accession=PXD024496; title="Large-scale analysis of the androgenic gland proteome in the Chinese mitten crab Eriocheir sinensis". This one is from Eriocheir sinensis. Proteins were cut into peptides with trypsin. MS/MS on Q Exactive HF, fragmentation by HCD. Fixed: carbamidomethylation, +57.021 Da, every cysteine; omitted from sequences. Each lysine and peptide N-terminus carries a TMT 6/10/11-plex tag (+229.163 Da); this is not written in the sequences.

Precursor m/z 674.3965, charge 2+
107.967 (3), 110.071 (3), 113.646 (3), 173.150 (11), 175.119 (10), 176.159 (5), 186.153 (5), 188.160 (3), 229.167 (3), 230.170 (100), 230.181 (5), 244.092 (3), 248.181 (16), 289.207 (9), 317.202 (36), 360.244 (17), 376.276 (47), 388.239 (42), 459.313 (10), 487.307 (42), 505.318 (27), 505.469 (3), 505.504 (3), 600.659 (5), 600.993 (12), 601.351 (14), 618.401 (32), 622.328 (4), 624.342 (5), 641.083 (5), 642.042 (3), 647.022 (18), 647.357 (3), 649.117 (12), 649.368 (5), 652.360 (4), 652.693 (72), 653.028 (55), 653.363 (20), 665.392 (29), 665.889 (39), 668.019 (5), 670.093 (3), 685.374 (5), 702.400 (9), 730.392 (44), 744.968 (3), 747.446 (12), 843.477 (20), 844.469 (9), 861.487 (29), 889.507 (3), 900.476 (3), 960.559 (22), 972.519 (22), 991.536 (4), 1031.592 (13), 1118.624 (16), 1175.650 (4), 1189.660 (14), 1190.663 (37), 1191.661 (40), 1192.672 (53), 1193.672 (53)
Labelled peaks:
- tag ion, 230.170
- y1, 376.276
- b5, 730.392
- b2, 388.239
- b3, 487.307
- parent-NH3++, 665.889
- b1, 317.202
- y3, 618.401
- parent-H2O++, 665.392
- y5, 861.487
- y2, 505.318
- b7, 972.519
- y6, 960.559
- b6, 843.477
- a2, 360.244
- b4, 601.351
- y7, 1031.592
- y4, 747.446
- a3, 459.313
- y5-NH3, 844.469
- a1, 289.207
- a5, 702.400
- NE internal, 244.092
Proposed peptides:
1. SAVNEIEK 99%
Mods: only the fixed ones | Monoisotopic mass: 1346.7811 Da | Explained intensity: 54% | Source protein: Arginine kinase (Q9NH48) | Position in protein: 248-255 | Measured neutral mass: 1346.778 Da | Residues the ladder does not order: none